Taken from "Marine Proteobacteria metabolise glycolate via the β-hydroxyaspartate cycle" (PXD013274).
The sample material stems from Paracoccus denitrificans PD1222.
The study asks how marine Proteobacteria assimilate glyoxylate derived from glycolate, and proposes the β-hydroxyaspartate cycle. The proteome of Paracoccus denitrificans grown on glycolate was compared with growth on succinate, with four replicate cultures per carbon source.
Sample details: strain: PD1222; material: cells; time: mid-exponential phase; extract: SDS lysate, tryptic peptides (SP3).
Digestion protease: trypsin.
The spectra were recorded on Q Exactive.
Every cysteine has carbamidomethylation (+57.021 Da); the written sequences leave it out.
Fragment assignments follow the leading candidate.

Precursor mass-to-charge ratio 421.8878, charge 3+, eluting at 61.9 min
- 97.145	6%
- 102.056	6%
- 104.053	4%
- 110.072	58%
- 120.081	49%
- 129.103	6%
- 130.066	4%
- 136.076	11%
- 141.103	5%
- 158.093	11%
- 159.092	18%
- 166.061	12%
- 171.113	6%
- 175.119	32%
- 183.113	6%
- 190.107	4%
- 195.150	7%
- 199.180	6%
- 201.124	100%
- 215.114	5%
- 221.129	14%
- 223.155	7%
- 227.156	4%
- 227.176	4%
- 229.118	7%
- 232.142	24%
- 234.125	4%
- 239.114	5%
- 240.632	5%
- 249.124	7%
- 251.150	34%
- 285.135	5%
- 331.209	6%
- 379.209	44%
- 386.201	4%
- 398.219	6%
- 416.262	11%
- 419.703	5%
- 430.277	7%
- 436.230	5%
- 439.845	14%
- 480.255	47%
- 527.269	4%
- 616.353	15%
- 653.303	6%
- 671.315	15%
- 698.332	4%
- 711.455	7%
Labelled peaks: 175.119 (y1 +R), 232.142 (y2 +G), 379.209 (y3 +F), 190.107 (y3²⁺), 480.255 (y4 +T), 240.632 (y4²⁺), 251.150 (b2 +LH), 398.219 (b3 +F), 671.315 (b6 +ESG), 158.093 (y1-NH3), 215.114 (y2-NH3), 653.303 (b6-H2O), 223.155 (a2), 171.113 (int(GL)), 221.129 (int(TF-CO)), 249.124 (int(TF)), 285.135 (int(HF)), 102.056 (immonium E), 110.072 (immonium H), 120.081 (immonium F)
Call: LHFESGLTFGR [99%]
Modified residues: none; Formula: C58H86N16O16; Error: +0.6 ppm; Backbone bonds with an ion: 7 of 10; Residues the ladder does not order: L1-H2, E4-G6